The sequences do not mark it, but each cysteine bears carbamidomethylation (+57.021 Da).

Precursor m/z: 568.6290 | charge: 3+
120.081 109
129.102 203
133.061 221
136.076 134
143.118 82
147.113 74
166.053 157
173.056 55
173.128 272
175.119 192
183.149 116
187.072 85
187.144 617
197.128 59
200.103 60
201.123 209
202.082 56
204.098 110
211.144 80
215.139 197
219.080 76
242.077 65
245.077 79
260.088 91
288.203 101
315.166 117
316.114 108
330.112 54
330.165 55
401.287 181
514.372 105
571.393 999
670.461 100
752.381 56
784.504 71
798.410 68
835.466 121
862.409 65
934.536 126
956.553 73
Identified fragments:
ion	m/z
y1 +R	175.119
y2 +L	288.203
y3 +L	401.287
y4 +L	514.372
y5 +G	571.393
y6 +V	670.461
y7 +N	784.504
y9 +GD	956.553
b2 +TL	215.139
b3 +D	330.165
b2-H2O	197.128
a2	187.144
internal GD	173.056
internal AM(ox)	219.080
internal DE	245.077
internal DEA	316.114
Leading candidate: TLDEAM(ox)AGDNVGLLLR (0.99)
Calculated monoisotopic mass: 1702.8560 Da
Precursor mass error: +5.4 ppm
Explained intensity: 53%
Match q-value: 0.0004
Residues whose order the peaks leave open: T1-L2, E4-A7, G8-D9

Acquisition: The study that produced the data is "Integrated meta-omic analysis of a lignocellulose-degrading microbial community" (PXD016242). Conditions of this sample: organism: SEM1b microbial consortium (Ruminiclostridium thermocellum, Coprothermobacter proteolyticus, Methanothermobacter thermautotrophicus and others); material: cells from culture; medium: spruce cellulose medium; time: 38 h. The peptides come from proteins digested with trypsin. Instrument: Q Exactive (fragmentation by HCD).